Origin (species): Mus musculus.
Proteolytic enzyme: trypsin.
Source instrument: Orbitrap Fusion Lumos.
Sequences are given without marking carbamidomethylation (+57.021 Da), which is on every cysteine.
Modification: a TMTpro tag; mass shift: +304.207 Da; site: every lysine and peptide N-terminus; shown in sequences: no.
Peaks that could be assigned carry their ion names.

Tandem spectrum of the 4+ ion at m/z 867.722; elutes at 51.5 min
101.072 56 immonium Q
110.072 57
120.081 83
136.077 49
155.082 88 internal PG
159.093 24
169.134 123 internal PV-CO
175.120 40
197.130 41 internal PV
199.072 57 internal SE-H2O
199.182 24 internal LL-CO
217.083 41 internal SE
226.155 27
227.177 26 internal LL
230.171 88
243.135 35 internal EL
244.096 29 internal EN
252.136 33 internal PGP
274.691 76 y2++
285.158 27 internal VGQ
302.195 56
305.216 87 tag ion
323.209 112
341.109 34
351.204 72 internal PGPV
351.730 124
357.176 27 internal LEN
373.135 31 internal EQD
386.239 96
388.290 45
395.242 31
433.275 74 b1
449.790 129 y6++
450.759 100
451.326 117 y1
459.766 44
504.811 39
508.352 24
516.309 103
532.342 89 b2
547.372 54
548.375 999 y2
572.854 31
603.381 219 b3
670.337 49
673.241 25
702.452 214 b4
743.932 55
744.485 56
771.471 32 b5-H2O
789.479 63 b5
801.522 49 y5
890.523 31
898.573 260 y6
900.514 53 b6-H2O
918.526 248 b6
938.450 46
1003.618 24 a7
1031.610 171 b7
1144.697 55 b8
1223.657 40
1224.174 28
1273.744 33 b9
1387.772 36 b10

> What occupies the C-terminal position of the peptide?
K = lysine.

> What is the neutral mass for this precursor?
3466.859 Da; that is (m/z − 1.00728) times 4.

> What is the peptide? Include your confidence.
QVAVSELLENVGQVNEQDGGAQPGPVPK
Conf.: very high